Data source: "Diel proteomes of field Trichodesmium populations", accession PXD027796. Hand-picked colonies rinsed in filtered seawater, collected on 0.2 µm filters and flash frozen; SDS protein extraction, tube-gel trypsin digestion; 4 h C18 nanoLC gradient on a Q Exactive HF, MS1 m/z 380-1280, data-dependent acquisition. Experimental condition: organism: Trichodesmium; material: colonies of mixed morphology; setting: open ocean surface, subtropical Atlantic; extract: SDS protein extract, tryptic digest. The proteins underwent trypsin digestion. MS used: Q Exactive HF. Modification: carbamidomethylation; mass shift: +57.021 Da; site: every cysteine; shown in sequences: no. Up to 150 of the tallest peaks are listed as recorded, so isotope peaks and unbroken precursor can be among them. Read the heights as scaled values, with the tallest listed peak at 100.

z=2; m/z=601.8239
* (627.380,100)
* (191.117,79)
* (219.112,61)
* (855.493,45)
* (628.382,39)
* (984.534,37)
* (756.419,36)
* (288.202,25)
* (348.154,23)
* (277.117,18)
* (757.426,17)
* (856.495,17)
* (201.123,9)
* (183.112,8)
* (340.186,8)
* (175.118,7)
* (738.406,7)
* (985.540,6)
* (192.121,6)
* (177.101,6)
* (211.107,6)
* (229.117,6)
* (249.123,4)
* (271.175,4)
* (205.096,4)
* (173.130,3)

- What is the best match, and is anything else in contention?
  AFEVEPLELR [0.99]

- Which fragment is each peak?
  175.12: y1, 288.20: y2, 627.38: y5, 756.42: y6, 855.49: y7, 984.53: y8, 219.11: b2, 348.15: b3, 271.18: y2-NH3, 738.41: y6-H2O, 191.12: a2, 201.12: internal-EV-CO, 211.11: internal-EV-H2O, 229.12: internal-EV, 249.12: internal-FE-CO, 277.12: internal-FE, 340.19: internal-EPL, 192.12: a2 iso1, 628.38: y5 iso1, 757.43: y6 iso1, 856.50: y7 iso1, 985.54: y8 iso1